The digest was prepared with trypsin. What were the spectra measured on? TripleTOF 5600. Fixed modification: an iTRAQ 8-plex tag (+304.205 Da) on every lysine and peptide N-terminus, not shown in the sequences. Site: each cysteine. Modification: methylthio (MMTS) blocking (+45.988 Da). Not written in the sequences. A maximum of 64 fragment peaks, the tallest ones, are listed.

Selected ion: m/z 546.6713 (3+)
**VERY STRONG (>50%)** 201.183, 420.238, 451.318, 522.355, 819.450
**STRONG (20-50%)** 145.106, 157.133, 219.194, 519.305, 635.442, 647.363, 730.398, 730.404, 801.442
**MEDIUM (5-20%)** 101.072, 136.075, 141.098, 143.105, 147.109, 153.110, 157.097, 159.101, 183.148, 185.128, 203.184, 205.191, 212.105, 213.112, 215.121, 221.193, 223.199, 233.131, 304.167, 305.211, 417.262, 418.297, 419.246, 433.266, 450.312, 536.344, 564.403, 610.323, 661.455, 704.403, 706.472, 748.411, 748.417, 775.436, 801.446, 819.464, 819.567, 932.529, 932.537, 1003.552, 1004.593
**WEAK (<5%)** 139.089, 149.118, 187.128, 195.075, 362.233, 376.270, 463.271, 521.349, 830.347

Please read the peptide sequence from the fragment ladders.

The 3+ precursor ion, m/z 546.6713, has neutral mass 1636.992 Da.

The y series goes from the C-terminus, and its starting value is water plus a proton (19.018):
y1 451.318: +432.300 = K(+304.21)
y2 522.355: +71.037 = A
y3 635.442: +113.087 = L/I
y4 706.472: +71.030 = A
y5 819.567: +113.095 = L/I
The last y ion falls 818.43 short of MH+, which corresponds to an unassigned stretch

b ions: N-terminus first, starting mass one proton (1.007):
b1 420.238: +419.231 = D with the terminal +304.21
b2 519.305: +99.067 = V
b3 647.363: +128.058 = Q
b4 748.417: +101.054 = T
b5 819.450: +71.033 = A
b6 932.537: +113.087 = L/I

Assigned peptide DVQTALALAK, theoretical mass 1636.997 Da. The masses do not tell L from I, so that choice is not read from the ladders.

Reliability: firm, 99%
Annotated peaks:
mz,ion
420.238,b1
451.318,y1
522.355,y2
819.450,b5
519.305,b2
647.363,b3
730.404,b4-H2O
635.442,y3
801.442,b5-H2O
157.133,int(AL-CO)
706.472,y4
305.211,tag ion
185.128,int(AL)
748.417,b4
932.537,b6
101.072,imm Q
819.567,y5